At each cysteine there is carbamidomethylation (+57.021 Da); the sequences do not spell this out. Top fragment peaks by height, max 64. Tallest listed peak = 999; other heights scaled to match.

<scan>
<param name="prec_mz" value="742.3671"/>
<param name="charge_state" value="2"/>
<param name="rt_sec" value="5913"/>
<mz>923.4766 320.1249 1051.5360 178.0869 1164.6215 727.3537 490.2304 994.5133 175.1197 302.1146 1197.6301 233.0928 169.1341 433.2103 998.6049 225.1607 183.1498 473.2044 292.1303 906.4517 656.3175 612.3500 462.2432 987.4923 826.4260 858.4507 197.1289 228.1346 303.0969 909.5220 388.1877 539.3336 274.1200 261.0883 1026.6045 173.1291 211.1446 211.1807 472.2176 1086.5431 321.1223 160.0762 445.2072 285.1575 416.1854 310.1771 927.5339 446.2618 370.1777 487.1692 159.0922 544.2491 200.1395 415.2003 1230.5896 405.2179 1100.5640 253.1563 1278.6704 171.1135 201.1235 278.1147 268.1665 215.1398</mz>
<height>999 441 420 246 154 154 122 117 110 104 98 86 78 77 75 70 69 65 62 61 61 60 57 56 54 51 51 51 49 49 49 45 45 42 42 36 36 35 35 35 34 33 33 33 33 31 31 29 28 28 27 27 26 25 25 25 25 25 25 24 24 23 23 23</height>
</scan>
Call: [+42.0106]-YNLGAPVAGNFYR, probability 0.55
Neutral mass: 1482.720 Da
Ions assigned:
923.4766	y_8
320.1249	b_2
1051.5360	y_10
178.0869	a_1
1164.6215	y_11
727.3537	y_6
490.2304	b_4
994.5133	y_9
175.1197	y_1
302.1146	b_2-H2O
169.1341	internal PV-CO
433.2103	b_3
473.2044	b_4-NH3
292.1303	a_2
906.4517	y_8-NH3
656.3175	y_5
462.2432	y_8++
826.4260	y_7
197.1289	internal PV
228.1346	internal NL
303.0969	b_2-NH3
472.2176	b_4-H2O
285.1575	internal NLG
416.1854	b_3-NH3
200.1395	internal NL-CO
415.2003	b_3-H2O
405.2179	a_3
1278.6704	y_12
171.1135	internal LG
268.1665	internal APV

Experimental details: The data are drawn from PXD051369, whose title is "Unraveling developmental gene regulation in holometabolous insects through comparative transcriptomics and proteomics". Sample organism: Bombyx mori. Sample conditions: material: whole animal; time: pupa, day 3 post-pupation; stage: pupa. The digest was prepared with trypsin. Recorded with HCD fragmentation (instrument: Orbitrap Exploris 480).